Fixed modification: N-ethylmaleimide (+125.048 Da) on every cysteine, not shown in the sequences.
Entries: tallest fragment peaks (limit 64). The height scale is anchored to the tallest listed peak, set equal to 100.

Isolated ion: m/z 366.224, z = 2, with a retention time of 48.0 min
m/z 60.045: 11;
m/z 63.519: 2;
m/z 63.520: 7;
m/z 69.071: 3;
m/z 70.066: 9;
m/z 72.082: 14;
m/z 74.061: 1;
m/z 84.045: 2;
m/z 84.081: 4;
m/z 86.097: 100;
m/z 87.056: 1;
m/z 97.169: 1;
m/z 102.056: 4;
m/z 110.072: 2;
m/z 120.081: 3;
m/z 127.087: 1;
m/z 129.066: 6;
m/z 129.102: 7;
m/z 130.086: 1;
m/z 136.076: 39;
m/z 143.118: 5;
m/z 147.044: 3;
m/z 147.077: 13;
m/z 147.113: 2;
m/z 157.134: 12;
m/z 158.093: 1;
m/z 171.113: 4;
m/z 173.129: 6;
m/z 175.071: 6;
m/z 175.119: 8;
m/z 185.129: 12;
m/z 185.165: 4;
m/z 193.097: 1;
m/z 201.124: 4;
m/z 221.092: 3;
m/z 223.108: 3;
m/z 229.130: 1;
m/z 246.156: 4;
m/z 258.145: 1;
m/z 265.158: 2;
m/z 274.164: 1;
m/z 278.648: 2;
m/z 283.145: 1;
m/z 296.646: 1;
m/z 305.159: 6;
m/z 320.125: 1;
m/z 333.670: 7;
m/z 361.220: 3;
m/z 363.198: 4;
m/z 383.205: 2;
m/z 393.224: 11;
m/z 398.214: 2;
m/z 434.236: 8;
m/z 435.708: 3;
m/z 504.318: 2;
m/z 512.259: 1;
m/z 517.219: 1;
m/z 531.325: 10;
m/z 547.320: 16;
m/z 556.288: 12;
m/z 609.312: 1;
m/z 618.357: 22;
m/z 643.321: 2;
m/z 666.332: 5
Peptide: LALSTAR (confidence 0.35); or IALATSR (confidence 0.30)
The fragments do not clearly separate these candidates.
Observed mass: 730.433 Da
Explained peaks under the best match: y1 (175.119); y2 (246.156); y4 (434.236); y5 (547.320); y5 2+ (274.164); y6 (618.357); b2 (185.129); y1-NH3 (158.093); y2-NH3 (229.130); y5-H2O 2+ (265.158); a2 (157.134); internal LS-CO (173.129); internal LS (201.124); imm S (60.045); imm T (74.061); imm L/I (86.097)
Further peaks fit a co-eluting peptide: YGLVGPNGHGK/3 at m/z 366.86, with y1 (147.113); b2 (221.092); y4 (398.214); y5 (512.259); y6 (609.312); y7 (666.332)

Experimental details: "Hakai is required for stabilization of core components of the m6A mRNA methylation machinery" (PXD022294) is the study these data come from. The sample material stems from Drosophila melanogaster. Conditions of this sample: strain: S2R+; material: cells; genotype: control knockdown (lacZ dsRNA). The protease used was trypsin. Precursors were fragmented using HCD; instrument: Q Exactive Plus.